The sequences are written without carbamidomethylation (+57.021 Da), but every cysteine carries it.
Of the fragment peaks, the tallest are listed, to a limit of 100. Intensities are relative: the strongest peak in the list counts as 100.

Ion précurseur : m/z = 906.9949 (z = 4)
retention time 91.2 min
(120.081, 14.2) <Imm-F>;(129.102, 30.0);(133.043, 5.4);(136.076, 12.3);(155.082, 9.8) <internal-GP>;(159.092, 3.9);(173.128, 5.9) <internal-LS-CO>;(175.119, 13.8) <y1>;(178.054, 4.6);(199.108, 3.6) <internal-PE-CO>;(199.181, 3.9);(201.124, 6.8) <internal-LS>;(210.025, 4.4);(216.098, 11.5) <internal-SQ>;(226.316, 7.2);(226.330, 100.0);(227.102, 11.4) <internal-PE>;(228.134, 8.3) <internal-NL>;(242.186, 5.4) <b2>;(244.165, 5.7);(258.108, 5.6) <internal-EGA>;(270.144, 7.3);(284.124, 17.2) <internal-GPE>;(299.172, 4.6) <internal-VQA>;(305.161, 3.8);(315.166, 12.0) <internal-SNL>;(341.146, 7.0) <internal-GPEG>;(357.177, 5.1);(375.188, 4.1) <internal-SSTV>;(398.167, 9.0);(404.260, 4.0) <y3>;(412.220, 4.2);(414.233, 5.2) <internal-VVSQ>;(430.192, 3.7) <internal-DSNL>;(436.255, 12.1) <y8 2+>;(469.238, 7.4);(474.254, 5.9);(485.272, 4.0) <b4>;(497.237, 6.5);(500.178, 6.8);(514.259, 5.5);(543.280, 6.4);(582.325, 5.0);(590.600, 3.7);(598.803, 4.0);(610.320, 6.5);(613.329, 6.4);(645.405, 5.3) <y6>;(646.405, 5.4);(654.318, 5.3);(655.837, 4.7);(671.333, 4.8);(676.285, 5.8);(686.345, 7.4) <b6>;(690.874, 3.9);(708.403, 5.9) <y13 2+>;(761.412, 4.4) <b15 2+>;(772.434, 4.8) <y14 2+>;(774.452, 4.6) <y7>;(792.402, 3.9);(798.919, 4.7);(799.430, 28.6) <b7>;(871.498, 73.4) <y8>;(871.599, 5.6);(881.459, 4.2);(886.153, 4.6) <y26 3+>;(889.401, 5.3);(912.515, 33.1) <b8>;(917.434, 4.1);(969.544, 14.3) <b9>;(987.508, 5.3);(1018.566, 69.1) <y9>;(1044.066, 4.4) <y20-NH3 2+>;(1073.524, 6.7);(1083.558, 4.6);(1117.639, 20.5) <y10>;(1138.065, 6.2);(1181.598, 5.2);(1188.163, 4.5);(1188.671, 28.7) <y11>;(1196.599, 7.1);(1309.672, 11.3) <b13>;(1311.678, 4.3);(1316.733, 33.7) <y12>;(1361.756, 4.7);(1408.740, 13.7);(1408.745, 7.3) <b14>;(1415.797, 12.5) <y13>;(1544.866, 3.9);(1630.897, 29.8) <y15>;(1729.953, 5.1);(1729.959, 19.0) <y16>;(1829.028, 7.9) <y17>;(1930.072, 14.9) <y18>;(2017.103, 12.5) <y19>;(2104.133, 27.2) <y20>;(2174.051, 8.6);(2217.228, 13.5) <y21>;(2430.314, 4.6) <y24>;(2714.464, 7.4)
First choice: IKQDSNLIGPEGGVLSSTVVSQVQAVFPEGALTKR (confidence 99%)
Mods: none; Molecular formula: C159H266N44O52; Monoisotopic mass: 3623.9523 Da; Precursor error: -0.5 ppm; Backbone bonds with an ion: 26 of 34; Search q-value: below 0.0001; Neutral mass: 3623.950 Da

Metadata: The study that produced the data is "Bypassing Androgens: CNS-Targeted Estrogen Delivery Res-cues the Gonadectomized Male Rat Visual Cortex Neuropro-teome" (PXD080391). The origin of the sample is Rattus norvegicus. Visual cortex homogenized in 8 M urea, reduced, alkylated, trypsin digested, C18 cleanup; nanoLC on PepMap Neo C18 with Orbitrap Exploris 480, positive mode, DDA (90 min gradient) and DIA (60 min, variable 8 m/z windows). Recorded for this sample: strain: Brown Norway; material: visual cortex; treatment: orchiectomy. Protease for the digest: trypsin. Instrument | Orbitrap Exploris 480.